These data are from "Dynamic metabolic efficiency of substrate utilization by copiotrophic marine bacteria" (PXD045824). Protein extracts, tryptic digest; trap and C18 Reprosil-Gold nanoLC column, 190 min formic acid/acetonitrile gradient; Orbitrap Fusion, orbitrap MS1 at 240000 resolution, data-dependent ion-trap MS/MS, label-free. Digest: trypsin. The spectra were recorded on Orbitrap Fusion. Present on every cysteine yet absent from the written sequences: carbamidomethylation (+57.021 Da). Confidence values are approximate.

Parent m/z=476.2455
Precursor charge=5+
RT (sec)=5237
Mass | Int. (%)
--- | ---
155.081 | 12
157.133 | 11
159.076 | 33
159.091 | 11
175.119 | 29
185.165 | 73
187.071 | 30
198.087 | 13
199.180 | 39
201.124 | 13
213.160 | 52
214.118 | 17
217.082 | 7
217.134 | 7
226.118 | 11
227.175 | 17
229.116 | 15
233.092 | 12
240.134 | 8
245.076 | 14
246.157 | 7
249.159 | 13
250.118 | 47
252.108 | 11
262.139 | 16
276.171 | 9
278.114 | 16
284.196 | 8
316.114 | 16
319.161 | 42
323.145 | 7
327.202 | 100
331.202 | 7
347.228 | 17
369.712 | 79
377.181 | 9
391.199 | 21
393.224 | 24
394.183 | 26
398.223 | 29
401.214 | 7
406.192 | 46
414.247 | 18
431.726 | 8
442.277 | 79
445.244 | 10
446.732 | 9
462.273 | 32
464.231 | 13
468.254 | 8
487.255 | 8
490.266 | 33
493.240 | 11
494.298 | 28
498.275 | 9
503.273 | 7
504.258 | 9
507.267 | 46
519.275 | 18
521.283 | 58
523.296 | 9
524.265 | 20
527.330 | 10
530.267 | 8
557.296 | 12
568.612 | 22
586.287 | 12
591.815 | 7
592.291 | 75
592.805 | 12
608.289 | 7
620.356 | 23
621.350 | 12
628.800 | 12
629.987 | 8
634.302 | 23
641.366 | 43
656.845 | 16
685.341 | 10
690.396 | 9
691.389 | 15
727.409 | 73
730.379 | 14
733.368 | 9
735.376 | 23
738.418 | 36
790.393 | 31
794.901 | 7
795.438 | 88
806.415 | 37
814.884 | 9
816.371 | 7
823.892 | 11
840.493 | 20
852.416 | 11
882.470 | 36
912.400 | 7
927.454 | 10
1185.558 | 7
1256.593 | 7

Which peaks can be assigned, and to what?
185.165 [a2], 213.160 [b2], 262.139 [y2], 316.114 [internal-ADE], 319.161 [y3], 327.202 [b3], 377.181 [internal-VNY], 391.199 [internal-NYL], 406.192 [y4], 462.273 [a4], 464.231 [y9++], 487.255 [y13+++], 490.266 [b4], 519.275 [y5], 523.296 [internal-KKEH], 530.267 [y14+++], 568.612 [y15+++], 592.291 [y16+++], 592.805 [y11++], 629.987 [y17+++], 634.302 [y6], 656.845 [y12++], 730.379 [y13++], 733.368 [y7], 790.393 [y8], 794.901 [y14++], 852.416 [y15++], 927.454 [y9]

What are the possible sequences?
1. IVNYLADEFKKEHGVDLSGDK	0.99

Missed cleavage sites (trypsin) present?
The number of missed sites is 2: after K10 and K11.

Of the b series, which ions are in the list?
b2, b3 and b4.